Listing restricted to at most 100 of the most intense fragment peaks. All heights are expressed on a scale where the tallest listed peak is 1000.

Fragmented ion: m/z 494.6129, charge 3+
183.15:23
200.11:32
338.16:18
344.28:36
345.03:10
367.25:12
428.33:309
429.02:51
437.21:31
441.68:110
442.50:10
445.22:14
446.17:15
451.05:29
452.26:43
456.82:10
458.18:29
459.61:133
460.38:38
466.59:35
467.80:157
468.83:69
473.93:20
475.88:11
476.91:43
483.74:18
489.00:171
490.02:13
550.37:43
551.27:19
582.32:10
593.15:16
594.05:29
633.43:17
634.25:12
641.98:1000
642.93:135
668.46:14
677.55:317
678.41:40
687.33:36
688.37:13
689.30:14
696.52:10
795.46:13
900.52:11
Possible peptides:
1) KAPGVENVHLVYR	0.99
Modifications: none | Intensity explained: 67% | Cleavages seen: 6 of 12 | Observed mass: 1480.817 Da | Order not fixed by the main ion series: P3-E6, N7-V8, V11-R13
Fragment assignments:
m/z 437.21: y(3)+
m/z 550.37: y(4)+
m/z 687.33: y(5)+
m/z 451.05: y(7)++
m/z 641.98: y(11)++
m/z 428.33: y(11)+++
m/z 677.55: y(12)++
m/z 200.11: b(2)+
m/z 466.59: b(9)++
m/z 441.68: y(7)-H2O++
m/z 183.15: b(2)-NH3+
m/z 489.00: parent-H2O+++
m/z 551.27: y(4)+ M+1
m/z 688.37: y(5)+ M+1

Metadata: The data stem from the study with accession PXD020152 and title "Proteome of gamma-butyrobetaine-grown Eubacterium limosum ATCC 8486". This one is from Eubacterium limosum. Recorded for this sample: strain: ATCC 8486; genome: CP019962.1; material: cells; treatment: gamma-butyrobetaine as growth substrate; dose: 50 mM; medium: defined anaerobic low salt medium. Peptides were generated by digestion with trypsin. The data come from Orbitrap Fusion. Fragments were measured at unit resolution, so match them within 0.5 m/z.